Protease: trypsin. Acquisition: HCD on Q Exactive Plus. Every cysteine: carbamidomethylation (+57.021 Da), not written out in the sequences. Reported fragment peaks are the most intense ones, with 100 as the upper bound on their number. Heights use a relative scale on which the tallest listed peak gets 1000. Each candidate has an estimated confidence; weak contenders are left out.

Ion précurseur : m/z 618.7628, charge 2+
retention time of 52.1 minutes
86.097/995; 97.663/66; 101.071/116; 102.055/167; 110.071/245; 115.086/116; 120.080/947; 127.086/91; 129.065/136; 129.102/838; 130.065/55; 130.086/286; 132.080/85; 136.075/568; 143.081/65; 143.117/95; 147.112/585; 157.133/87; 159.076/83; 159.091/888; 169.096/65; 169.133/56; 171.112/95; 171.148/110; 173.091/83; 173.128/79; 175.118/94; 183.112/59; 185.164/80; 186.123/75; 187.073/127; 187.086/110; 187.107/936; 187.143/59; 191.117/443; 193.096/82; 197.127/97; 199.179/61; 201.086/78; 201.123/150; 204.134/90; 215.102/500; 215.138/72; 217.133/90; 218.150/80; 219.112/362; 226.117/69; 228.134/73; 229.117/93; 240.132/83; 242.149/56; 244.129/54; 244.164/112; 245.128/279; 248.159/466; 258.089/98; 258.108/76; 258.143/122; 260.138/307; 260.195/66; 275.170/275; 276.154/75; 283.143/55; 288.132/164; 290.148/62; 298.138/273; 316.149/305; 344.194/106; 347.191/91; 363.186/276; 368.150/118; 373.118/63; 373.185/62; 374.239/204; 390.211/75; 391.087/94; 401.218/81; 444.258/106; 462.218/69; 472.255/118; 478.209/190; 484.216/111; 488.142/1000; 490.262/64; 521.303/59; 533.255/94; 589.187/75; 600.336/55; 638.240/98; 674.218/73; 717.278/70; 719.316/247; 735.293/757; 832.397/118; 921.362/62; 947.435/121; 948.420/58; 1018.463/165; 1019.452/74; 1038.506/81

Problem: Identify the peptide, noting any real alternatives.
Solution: DVTWPCN[+0.9840]DTK - confident, 99%

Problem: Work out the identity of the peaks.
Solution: 147.112 = y1+, 248.159 = y2+, 363.186 = y3+, 478.209 = y4+, 638.240 = y5+, 735.293 = y6+, 368.150 = y6++, 215.102 = b2+, 316.149 = b3+, 129.102 = y1-H2O+, 130.086 = y1-NH3+, 717.278 = y6-H2O+, 298.138 = b3-H2O+, 484.216 = b4-H2O+, 187.107 = a2+, 373.118 = internal PCN[+0.9840], 391.087 = internal CN[+0.9840]D, 488.142 = internal PCN[+0.9840]D, 589.187 = internal PCN[+0.9840]DT, 159.091 = W immonium

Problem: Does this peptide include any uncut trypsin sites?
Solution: The peptide contains none.

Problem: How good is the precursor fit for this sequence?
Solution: The theoretical value, m/z 618.7637, yields a relative error of -1.5 ppm.

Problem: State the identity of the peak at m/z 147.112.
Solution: m/z: 147.112 | Ion: y1+ | Description: the last residue (K), charge 1+

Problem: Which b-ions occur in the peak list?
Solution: b2 and b3.